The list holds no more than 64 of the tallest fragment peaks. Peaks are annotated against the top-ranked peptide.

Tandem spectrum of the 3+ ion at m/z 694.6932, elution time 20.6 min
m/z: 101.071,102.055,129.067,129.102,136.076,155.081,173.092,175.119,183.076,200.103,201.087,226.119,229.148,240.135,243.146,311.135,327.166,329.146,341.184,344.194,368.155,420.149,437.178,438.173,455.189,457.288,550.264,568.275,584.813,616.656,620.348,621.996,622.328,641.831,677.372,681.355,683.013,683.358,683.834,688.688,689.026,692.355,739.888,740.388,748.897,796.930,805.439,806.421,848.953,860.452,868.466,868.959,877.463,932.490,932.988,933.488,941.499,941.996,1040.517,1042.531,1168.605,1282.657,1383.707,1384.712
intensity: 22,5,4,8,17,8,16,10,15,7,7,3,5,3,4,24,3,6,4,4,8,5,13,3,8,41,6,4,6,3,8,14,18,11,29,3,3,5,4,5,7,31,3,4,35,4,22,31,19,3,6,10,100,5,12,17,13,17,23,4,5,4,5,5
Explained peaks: 175.119 y1 +R | 457.288 y4 +PGK | 229.148 y4^2 | 620.348 y5 +Y | 677.372 y6 +G | 806.421 y7 +E | 1040.517 y9 +YA | 1168.605 y10 +K | 584.813 y10^2 | 1282.657 y11 +N | 641.831 y11^2 | 1383.707 y12 +T | 692.355 y12^2 | 748.897 y13^2 +L | 805.439 y14^2 +L | 848.953 y15^2 +S | 941.499 y17^2 +QG | 201.087 b2 +EA | 329.146 b3 +Q | 683.834 y12-17^2 | 739.888 y13-18^2 | 740.388 y13-17^2 | 796.930 y14-17^2 | 868.466 y16-18^2 | 868.959 y16-17^2 | 932.490 y17-18^2 | 932.988 y17-17^2 | 183.076 b2-18 | 311.135 b3-18 | 368.155 b4-18 | 455.189 b5-18 | 568.275 b6-18 | 681.355 b7-18 | 102.055 a1 | 173.092 a2 | 688.688 prec-18^3 | 155.081 internal PG | 200.103 internal AQ | 243.146 internal NK | 344.194 internal TNK | 101.071 imm Q | 136.076 imm Y | 689.026 prec-18^3 iso1 | 933.488 y17-17^2 iso1 | 941.996 y17^2 iso1 | 1384.712 y12 iso1
Putative IDs:
#1 EAQGSLLTNKYAEGYPGKR, probability 99%
Calculated monoisotopic mass: 2081.0542 Da; Intensity explained: 73%; Backbone bonds with an ion: 14 of 18; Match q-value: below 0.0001; Protein match: Serine hydroxymethyltransferase (glyA, B2UM06)

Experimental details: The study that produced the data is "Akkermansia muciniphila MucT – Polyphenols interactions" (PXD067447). The analysed material came from Akkermansia muciniphila ATCC BAA-835. Cell pellets lysed by sonication in Tris buffer, proteins reduced, alkylated and trypsin digested; peptides analysed by nanoLC-MS/MS on an nLC1000 with an Orbitrap Exploris 480. Digestion enzyme: trypsin. Acquisition details: instrument Orbitrap Exploris 480, fragmentation HCD.